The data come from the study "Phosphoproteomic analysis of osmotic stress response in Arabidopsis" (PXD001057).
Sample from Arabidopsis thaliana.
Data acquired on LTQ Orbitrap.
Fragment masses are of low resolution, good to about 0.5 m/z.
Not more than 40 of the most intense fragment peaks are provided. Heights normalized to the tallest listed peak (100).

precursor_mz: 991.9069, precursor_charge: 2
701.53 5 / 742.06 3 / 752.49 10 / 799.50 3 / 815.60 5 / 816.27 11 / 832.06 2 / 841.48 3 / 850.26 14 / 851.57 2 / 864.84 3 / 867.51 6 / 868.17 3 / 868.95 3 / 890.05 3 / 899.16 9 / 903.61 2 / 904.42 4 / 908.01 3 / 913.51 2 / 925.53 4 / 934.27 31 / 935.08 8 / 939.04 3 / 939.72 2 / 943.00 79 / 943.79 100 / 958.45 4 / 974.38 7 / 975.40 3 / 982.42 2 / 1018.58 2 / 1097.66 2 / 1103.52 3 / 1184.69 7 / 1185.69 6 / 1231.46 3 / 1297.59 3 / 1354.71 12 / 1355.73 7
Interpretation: ADS(+79.97)FKGISDDDSTQTGMK
P(correct): 0.99
Mods: phosphorylation on S3; Formula: C77H124N21O36PS; Calculated mass: 1981.7976 Da; Backbone bonds with an ion: 9 of 17; Source protein: Type IV inositol polyphosphate 5-phosphatase 3 (IP5P3, Q8H0Z6); Precursor neutral mass: 1981.799 Da; Residues the ladder does not order: A1-D2, S3-F4, S12-K18
Annotated peaks:
701.53  b(7)-H3PO4
742.06  y(14)(2+)
752.49  y(7)
799.50  b(7)
850.26  y(16)-H3PO4(2+)
867.51  y(8)
899.16  y(16)(2+)
903.61  b(9)-H3PO4
943.00  p-H3PO4(2+)
982.42  y(9)
1018.58  b(10)-H3PO4
1097.66  y(10)
1184.69  y(11)
1185.69  y(11) 13C
1231.46  b(11)
1297.59  y(12)
1354.71  y(13)
1355.73  y(13) 13C